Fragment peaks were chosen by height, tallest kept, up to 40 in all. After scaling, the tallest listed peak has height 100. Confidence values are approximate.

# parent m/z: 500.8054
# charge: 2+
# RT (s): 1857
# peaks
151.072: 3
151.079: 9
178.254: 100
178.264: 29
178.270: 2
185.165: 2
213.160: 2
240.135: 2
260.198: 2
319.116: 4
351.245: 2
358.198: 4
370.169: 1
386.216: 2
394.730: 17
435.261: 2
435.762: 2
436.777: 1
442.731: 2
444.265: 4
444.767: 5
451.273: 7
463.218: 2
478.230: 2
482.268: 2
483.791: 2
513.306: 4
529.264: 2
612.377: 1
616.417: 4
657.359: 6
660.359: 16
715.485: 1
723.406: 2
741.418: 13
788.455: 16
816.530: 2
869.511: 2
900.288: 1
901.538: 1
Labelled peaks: 185.17 a2; 213.16 b2; 260.20 y2; 386.22 y7-NH3++; 394.73 y7++; 435.26 b8++; 451.27 y8++; 513.31 b5; 612.38 b6; 660.36 y6; 723.41 b7-H2O; 741.42 b7; 788.46 y7; 869.51 b8; 901.54 y8
Match: VLKGDVEKL, very strong, 99%
Molecular formula: C45H81N11O14; Calculated monoisotopic mass: 999.5964 Da; Explained intensity: 31%; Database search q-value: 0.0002

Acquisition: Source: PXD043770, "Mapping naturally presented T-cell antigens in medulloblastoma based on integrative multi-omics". The sample material stems from Homo sapiens. Sample conditions: material: brain tumor tissue; clinical group: medulloblastoma; extract: HLA class I immunoprecipitation (W6/32). Take into account that no protease digestion was applied to these peptides. Precursors were fragmented using CID; instrument: Orbitrap Fusion Lumos.